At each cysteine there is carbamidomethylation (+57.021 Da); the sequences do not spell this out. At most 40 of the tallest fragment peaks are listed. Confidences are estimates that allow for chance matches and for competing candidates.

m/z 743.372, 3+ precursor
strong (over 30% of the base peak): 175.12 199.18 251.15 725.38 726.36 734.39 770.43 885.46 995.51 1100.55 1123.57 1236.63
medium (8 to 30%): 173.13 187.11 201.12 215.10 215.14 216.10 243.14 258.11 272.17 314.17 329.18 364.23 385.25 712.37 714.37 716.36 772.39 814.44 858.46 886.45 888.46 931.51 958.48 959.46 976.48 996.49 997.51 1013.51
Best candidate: AADVGLAGYFYSQDPAQIWR (highly likely, 90%)
PTMs: none | Chemical formula: C103H146N26O30 | Explained intensity: 29% | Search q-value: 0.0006 | Protein match: Succinate-semialdehyde dehydrogenase, mitochondrial (ALDH5A1, P51649) | Residues: 461-480
Identified fragments: 175.12 = y1, 258.11 = b3, 770.43 = y6, 885.46 = y7, 995.51 = y8-H2O, 996.49 = y8-NH3, 1100.55 = y9

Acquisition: Material from Homo sapiens was analysed. Sample conditions: material: kidney biopsy, formalin-fixed paraffin-embedded; clinical group: focal segmental glomerulosclerosis (children). Proteins were cut into peptides with trypsin. For these measurements the instrument was Q Exactive HF and fragmentation was done by HCD.